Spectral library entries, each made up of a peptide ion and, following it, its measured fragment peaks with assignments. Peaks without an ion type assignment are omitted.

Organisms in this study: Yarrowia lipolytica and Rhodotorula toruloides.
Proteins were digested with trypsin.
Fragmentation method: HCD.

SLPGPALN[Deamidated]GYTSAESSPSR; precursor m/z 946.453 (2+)
-----
(155.081 17) "internal PG"
(169.097 13) "internal PA"
(173.128 19) "a2"
(252.136 11) "internal PGP"
(323.172 55) "internal PGPA"
(359.204 12) "y3"
(397.208 15) "internal PALN[Deamidated]"
(436.256 65) "internal PGPAL"
(446.240 10) "y4"
(533.271 23) "y5"
(551.284 59) "internal PGPALN[Deamidated]"
(685.315 21) "y13 2+"
(733.351 10) "y7"
(769.363 96) "y15 2+"
(797.870 22) "y16 2+"
(820.378 16) "y8"
(837.393 54) "y17-H2O 2+"
(846.398 999) "y17 2+"
(902.940 20) "y18 2+"
(921.432 28) "y9"
(1084.498 17) "y10"
(1141.513 126) "y11"
(1256.541 280) "y12"
(1369.628 61) "y13"
(1440.670 13) "y14"
(1537.717 18) "y15"
(1594.746 24) "y16"
(1691.784 13) "y17"
-----
Probability: 99%

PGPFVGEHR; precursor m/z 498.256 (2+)
-----
(110.071 48) "H immonium"
(120.081 17) "F immonium"
(127.086 76) "a2"
(155.081 204) "b2"
(175.118 298) "y1"
(217.133 123) "internal PF-CO"
(245.128 143) "internal PF"
(252.136 29) "b3"
(295.152 47) "y2-NH3"
(302.149 73) "internal GPF"
(312.178 799) "y2"
(324.129 39) "internal GEH"
(344.196 64) "internal PFV"
(371.208 133) "a4"
(372.692 63) "y6 2+"
(399.203 146) "b4"
(401.220 26) "internal GPFV"
(412.212 27) "y7-H2O 2+"
(421.219 999) "y7 2+"
(440.725 37) "y8-H2O 2+"
(441.216 27) "y3"
(449.730 523) "y8 2+"
(480.233 36) "y4-H2O"
(481.215 142) "y4-NH3"
(489.250 37) "p-H2O 2+"
(597.310 482) "y5"
(684.339 44) "b7"
(744.378 281) "y6"
(821.399 31) "b8"
(841.430 322) "y7"
(898.451 522) "y8"
-----
Probability: 99%

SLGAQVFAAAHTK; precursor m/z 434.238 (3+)
-----
(110.071 72) "H immonium"
(120.080 560) "F immonium"
(129.065 119) "internal GA"
(129.102 68) "y1-H2O"
(147.112 60) "y1"
(173.128 999) "a2"
(183.113 63) "b2-H2O"
(201.123 155) "b2"
(257.125 277) "internal GAQ"
(258.146 73) "b3"
(356.193 87) "internal GAQV"
(385.224 136) "y3"
(456.257 59) "y4"
(477.769 106) "y9-H2O 2+"
(478.259 107) "y9-NH3 2+"
(527.300 212) "y5"
(550.798 120) "y11 2+"
(598.335 377) "y6"
(745.407 544) "y7"
(844.472 288) "y8"
-----
Probability: 99%

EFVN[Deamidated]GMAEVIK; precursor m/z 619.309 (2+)
-----
(120.080 114) "F immonium"
(129.101 48) "y1-H2O"
(147.112 72) "y1"
(249.122 372) "a2"
(259.106 84) "b2-H2O"
(260.196 55) "y2"
(277.117 232) "b2"
(358.176 38) "b3-H2O"
(359.266 25) "y3"
(472.250 33) "y9-H2O 2+"
(481.253 52) "y9 2+"
(488.311 30) "y4"
(559.344 92) "y5"
(690.377 70) "y6"
(747.406 101) "y7"
(862.432 999) "y8"
(943.499 31) "y9-H2O"
(961.500 373) "y9"
-----
Probability: 99%